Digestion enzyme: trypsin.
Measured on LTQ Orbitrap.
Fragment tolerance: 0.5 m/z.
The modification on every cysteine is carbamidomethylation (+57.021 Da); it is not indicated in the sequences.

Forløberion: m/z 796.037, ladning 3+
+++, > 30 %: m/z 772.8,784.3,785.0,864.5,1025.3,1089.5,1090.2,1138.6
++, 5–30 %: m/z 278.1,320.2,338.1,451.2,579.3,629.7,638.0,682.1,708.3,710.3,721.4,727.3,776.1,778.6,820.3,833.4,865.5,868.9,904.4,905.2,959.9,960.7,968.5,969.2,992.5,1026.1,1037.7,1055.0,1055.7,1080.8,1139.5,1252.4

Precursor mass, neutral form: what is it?
Subtract 1.00728 from the m/z and multiply the result by 3: 2385.089 Da.

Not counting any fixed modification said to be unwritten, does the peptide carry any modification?
None.

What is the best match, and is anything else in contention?
AHEIQAAVMCHPSFVTVDDMK
Confidence: 0.99

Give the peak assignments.
y2: 278.1
b3-H2O: 320.2
b3: 338.1
b4: 451.2
b5: 579.3
y6: 708.3
b7: 721.4
y20+++: 772.8
y13++: 784.3
b8: 820.3
y14++: 833.4
y15++: 868.9
y16++: 904.4
y17++: 968.5
y18++: 1025.3
b19++: 1055.0
y19-H2O++: 1080.8
y19++: 1089.5
y10: 1138.6
y10 isotope: 1139.5

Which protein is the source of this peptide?
Os05g0399100 protein (Os05g0399100, Q0DID5), residues 184 to 204 (not unique: other genes encoding it, 1).

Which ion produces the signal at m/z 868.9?
At m/z 868.9 the ion is y15++, which denotes the last 15 residues (AVMCHPSFVTVDDMK), charge 2+.

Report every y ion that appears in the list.
y2, y6, y10, y13, y14, y15, y16, y17, y18, y19 and y20.

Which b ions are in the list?
b3, b4, b5, b7, b8 and b19.